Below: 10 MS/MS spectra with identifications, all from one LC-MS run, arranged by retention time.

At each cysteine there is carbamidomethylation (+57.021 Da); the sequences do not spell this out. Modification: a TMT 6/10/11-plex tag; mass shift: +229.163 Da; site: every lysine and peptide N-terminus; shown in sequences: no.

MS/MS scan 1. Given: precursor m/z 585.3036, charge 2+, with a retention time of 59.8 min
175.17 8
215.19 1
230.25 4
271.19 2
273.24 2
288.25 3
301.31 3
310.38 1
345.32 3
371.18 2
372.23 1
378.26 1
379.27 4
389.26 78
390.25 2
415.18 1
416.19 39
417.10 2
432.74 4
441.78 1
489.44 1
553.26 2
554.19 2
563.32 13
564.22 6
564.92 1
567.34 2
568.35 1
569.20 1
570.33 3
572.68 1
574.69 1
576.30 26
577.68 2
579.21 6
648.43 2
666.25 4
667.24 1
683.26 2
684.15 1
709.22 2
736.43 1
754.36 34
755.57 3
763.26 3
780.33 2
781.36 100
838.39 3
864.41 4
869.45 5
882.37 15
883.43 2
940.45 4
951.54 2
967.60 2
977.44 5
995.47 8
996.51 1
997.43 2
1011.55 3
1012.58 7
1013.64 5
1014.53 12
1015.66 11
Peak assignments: b5+ 781.36, y3+ 389.26, b2+ 416.19, y6+ 754.36, precursor-H2O++ 576.30, b6+ 882.37, b7+ 995.47, y1+ 175.17, b3+ 579.21, y7+ 869.45, b7-H2O+ 977.44, b6-H2O+ 864.41, b4+ 666.25, b1+ 301.31, b5-H2O+ 763.26, y2+ 288.25, y3-H2O+ 371.18, y3+ 13C 390.25, y2-NH3+ 271.19, a1+ 273.24, b6+ 13C 883.43, b2+ 13C 417.10, b7+ 13C 996.51, b4+ 13C 667.24
Best match: ADYSDTLR
Match confidence: very high, 99%
Other candidates: none
Modified residues: only the fixed ones | Calculated mass: 1168.5927 Da | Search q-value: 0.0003 | Measured neutral mass: 1168.593 Da

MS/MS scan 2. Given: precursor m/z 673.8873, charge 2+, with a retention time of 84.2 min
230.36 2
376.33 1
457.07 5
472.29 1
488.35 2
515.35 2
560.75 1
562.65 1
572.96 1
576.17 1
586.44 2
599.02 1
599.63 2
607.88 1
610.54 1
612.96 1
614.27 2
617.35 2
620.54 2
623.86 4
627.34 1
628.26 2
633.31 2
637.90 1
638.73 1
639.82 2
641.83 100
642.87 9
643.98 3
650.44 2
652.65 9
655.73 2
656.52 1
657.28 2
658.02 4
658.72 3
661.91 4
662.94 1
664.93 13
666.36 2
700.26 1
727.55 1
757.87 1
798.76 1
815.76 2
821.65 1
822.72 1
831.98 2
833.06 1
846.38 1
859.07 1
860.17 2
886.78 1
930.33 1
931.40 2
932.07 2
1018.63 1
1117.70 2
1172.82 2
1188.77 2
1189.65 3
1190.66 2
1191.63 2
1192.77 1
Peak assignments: precursor-H2O++ 664.93
Best match: VGEVM(ox)VALQR
Match confidence: high, 90%
Other candidates: none
Modified residues: oxidation on M5 | Calculated mass: 1345.7591 Da | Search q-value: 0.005 | Measured neutral mass: 1345.760 Da

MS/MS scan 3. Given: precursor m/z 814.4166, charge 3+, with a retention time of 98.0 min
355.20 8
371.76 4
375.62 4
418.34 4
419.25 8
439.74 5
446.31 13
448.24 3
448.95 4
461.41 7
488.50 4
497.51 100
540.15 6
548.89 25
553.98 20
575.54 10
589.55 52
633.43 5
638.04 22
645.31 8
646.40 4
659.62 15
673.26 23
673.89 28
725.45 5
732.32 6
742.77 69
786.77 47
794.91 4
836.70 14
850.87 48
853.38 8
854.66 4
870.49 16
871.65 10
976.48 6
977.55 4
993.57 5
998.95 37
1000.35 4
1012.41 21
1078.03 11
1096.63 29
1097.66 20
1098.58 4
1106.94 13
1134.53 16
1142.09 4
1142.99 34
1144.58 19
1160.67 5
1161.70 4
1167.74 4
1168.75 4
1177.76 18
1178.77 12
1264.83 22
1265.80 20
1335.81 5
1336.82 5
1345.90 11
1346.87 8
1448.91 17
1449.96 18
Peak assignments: b6++ 497.51, y6+ 742.77, b8++ 589.55, b13++ 850.87, b12++ 786.77, y17++ 998.95, y9+ 1096.63, y9++ 548.89, b9++ 638.04, y11+ 1264.83, b16++ 1012.41, b7++ 553.98, y9+ 13C 1097.66, y11+ 13C 1265.80, b8+ 1177.76, y13+ 13C 1449.96, y13+ 1448.91, b18++ 1134.53, y7+ 870.49, y12-H2O++ 659.62, b7+ 1106.94, b2+ 446.31, b8+ 13C 1178.77, b10+ 1345.90, y10-H2O++ or b3-H2O+ 575.54, y7+ 13C 871.65, b10+ 13C 1346.87, y3+ 419.25, y5+ 645.31, b8-NH3+ 1160.67, y12+ 13C 1336.82, y12+ 1335.81, b6+ 993.57, b4++ 375.62, a2+ 418.34, y10+ 1167.74, b8-NH3+ 13C 1161.70, y6++ 371.76, y5+ 13C 646.40
Best match: SEFREDLAPAPEQPPEMLR
Match confidence: very high, 99%
Other candidates: none
Modified residues: only the fixed ones | Calculated mass: 2440.2259 Da | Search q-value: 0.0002 | Measured neutral mass: 2440.228 Da

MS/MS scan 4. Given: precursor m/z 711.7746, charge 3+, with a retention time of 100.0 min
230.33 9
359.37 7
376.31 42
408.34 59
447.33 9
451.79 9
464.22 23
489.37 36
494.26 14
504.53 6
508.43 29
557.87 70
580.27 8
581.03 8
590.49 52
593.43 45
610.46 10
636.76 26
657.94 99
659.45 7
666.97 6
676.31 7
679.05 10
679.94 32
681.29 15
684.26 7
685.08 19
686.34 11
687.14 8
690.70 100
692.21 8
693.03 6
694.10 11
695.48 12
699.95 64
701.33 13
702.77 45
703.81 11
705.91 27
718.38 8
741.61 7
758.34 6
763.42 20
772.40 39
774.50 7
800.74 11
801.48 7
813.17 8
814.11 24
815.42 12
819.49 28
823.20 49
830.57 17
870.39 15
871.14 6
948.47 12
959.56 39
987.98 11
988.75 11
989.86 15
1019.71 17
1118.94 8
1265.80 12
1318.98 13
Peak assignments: b8++ 657.94, b6++ 557.87, b3++ 408.34, y3+ 590.49, b11++ 823.20, b7++ 593.43, y1+ 376.31, b10++ 772.40, y2+ 489.37, b5++ 508.43, y5+ 819.49, precursor-H2O+++ 705.91, b11-H2O++ 814.11, b10-H2O++ 763.42, y7+ 1019.71, y6+ 948.47, b3+ 815.42, b4++ 451.79, y4+ 718.38, y1-NH3+ 359.37, y5-H2O+ 801.48
Best match: LKDSIVAETQTIK
Match confidence: very high, 99%
Other candidates: none
Modified residues: only the fixed ones | Calculated mass: 2132.3025 Da | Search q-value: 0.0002 | Measured neutral mass: 2132.302 Da

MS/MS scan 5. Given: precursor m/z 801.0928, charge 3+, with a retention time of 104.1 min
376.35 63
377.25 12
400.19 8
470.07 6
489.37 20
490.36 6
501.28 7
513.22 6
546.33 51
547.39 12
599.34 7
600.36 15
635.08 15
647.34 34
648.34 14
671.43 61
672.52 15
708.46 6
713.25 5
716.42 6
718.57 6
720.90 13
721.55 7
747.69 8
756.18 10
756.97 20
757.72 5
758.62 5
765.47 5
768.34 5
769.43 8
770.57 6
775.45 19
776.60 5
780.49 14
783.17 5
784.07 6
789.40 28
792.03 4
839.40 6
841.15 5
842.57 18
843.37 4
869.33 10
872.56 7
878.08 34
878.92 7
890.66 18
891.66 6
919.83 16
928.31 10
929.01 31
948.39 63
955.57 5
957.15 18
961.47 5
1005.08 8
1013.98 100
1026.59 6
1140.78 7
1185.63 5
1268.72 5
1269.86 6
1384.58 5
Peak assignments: b21++ 1013.98, y1+ 376.35, b5+ 671.43, y3+ 546.33, b18++ 878.08, y4+ 647.34, y2+ 489.37, y6+ 775.45, b17++ 842.57, b20++ 957.15, y7+ 890.66, b12++ 635.08, b5+ 13C 672.52, b4+ 600.36, y4+ 13C 648.34, b14++ 720.90, y1+ 13C 377.25, y3+ 13C 547.39, b19++ 928.31, b15++ 756.18, b2+ 400.19, y7-H2O+ 872.56, b11++ 599.34, y5+ 718.57, y7+ 13C 891.66, y2+ 13C 490.36, b7+ 839.40, b12+ 1268.72, y8+ 961.47, y6+ 13C 776.60, b6+ 768.34
Best match: AVSLAPADADGADGADGATGLK
Match confidence: very high, 99%
Other candidates: none
Modified residues: only the fixed ones | Calculated mass: 2400.2538 Da | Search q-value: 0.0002 | Measured neutral mass: 2400.257 Da

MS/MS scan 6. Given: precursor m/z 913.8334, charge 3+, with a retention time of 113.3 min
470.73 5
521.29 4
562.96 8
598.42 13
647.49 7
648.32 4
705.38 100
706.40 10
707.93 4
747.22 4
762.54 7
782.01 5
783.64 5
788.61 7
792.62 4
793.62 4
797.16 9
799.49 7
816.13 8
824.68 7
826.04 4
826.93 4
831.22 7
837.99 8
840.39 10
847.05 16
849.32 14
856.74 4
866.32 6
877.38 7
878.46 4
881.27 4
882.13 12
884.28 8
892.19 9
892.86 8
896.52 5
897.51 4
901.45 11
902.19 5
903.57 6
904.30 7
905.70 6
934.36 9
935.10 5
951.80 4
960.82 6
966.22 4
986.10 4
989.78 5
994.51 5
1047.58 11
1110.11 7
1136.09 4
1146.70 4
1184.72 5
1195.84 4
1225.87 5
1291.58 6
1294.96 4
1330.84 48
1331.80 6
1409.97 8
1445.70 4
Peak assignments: b11++ 705.38, y13+ 1330.84, b14++ 847.05, b9++ 598.42, y10+ 1047.58, y9+ 934.36, b14-H2O++ 837.99, b8++ 562.96, b11+ 1409.97, y8+ 877.38, y7+ 762.54, y13+ 13C 1331.80, b15++ 903.57, b17++ 989.78, y14+ 1445.70, b9+ 1195.84, b10+ 1294.96, y5+ 521.29, y11+ 1146.70, y8+ 13C 878.46
Best match: SIRPEQAIAVDPSVLGDQLGTSTR
Match confidence: high, 90%
Other candidates: none
Modified residues: only the fixed ones | Calculated mass: 2738.4766 Da | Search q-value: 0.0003 | Measured neutral mass: 2738.478 Da

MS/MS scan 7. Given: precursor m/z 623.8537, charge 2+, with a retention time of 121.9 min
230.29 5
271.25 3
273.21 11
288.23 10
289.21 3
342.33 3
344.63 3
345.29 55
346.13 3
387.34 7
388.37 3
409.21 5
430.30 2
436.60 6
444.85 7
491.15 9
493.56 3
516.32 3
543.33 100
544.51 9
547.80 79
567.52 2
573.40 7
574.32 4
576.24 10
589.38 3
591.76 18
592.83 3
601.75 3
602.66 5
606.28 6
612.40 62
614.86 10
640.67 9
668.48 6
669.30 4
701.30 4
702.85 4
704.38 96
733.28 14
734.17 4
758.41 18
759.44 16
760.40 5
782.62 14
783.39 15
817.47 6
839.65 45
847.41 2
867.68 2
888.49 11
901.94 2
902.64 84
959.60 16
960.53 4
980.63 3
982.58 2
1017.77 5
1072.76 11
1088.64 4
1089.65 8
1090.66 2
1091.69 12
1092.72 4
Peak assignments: y5+ 543.33, b4+ 704.38, y8+ 902.64, b1+ 345.29, b7+ 959.60, b8+ 1072.76, b6+ 888.49, y2+ 288.23, precursor-H2O++ 614.86, y5+ 13C 544.51, b5+ 817.47, b7+ 13C 960.53, b3+ 589.38, y3-NH3+ 342.33, y2-NH3+ 271.25, y4+ 430.30
Best match: DPFDLAALR
Match confidence: very high, 99%
Other candidates: none
Modified residues: only the fixed ones | Calculated mass: 1245.6920 Da | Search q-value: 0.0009 | Measured neutral mass: 1245.693 Da

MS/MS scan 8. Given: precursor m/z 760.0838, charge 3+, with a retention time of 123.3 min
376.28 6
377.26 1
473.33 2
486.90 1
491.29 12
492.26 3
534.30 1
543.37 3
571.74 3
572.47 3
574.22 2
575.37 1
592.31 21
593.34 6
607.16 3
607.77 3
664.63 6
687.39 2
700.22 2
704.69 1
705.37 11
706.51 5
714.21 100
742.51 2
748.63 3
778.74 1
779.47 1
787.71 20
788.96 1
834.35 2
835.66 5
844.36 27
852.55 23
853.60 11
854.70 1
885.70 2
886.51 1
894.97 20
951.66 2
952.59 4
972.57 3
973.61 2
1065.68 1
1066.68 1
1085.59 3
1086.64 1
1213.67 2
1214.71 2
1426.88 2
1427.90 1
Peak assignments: b12++ 714.21, b14++ 844.36, y5+ 852.55, y3+ 592.31, b13++ 787.71, b15++ or y15-H2O++ 894.97, y2+ 491.29, y4+ 705.37, y5+ 13C 853.60, y1+ 376.28, b11++ 664.63, y3+ 13C 593.34, y4+ 13C 706.51, y2+ 13C 492.26, b3+ 543.37, b7+ 972.57, b9++ 571.74, b8+ 1085.59, b10+ 1213.67, b15-H2O++ 885.70, b10+ 13C 1214.71, y1+ 13C 377.26, b8+ 13C 1086.64, y7+ 1065.68, y7+ 13C 1066.68
Best match: ELAGNEELGANVFITDK
Match confidence: very high, 99%
Other candidates: none
Modified residues: only the fixed ones | Calculated mass: 2277.2258 Da | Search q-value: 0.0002 | Measured neutral mass: 2277.230 Da

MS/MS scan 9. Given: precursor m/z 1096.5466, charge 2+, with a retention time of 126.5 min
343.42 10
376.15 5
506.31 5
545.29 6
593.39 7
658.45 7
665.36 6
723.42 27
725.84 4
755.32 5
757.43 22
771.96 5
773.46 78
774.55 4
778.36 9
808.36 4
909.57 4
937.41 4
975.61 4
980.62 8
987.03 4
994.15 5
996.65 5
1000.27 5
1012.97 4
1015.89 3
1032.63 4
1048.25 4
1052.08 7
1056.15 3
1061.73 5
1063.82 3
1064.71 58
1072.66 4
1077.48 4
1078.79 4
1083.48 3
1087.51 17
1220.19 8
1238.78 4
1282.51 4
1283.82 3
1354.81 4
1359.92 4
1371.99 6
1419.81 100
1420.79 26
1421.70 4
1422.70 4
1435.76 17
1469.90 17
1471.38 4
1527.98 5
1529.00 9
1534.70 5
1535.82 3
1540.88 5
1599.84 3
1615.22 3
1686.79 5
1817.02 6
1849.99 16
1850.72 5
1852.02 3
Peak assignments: y13+ 1419.81, b4+ 773.46, y13+ 13C 1420.79, precursor-H2O++ 1087.51, y16+ 1849.99, b1+ 343.42, y7+ 778.36, b3+ 658.45, b14+ 1817.02, y6+ 665.36, b11+ 1527.98, y14+ 1534.70, y3+ 376.15, b4+ 13C 774.55, y14+ 13C 1535.82
Best match: IW(ox)LDPSEAQEISMANSR
Match confidence: high, 90%
Other candidates: none
Modified residues: oxidation on W2 | Calculated mass: 2191.0782 Da | Measured neutral mass: 2191.079 Da

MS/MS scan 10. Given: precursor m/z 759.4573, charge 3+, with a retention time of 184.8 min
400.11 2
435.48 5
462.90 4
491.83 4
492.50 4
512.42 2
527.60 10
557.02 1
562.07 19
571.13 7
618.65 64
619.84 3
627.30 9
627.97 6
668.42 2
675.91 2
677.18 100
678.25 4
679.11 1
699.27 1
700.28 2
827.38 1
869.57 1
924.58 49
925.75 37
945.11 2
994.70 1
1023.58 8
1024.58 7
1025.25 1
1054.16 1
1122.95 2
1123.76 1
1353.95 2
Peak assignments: b12++ 677.18, b11-H2O++ 618.65, y9+ 924.58, y9+ 13C 925.75, b10-H2O++ 562.07, b9++ 527.60, b11++ 627.30, y10+ 1023.58, b10++ 571.13, b7++ 435.48, b8++ 491.83, y9++ 462.90, y10++ 512.42, b7+ 869.57
Best match: LLTGLAALASLVPAGPQLADR
Match confidence: high, 90%
Other candidates: none
Modified residues: only the fixed ones | Calculated mass: 2275.3467 Da | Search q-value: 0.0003 | Measured neutral mass: 2275.350 Da

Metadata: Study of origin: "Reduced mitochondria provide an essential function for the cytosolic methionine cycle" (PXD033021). organism=Paratrimastix pyriformis. Sample details: material: cells; tmt channels: differential centrifugation subcellular fractions (LOPIT). Digestion of the proteins employed trypsin. Recorded with CID fragmentation (instrument: Orbitrap Fusion). Fragments were measured at unit resolution, so match them within 0.5 m/z.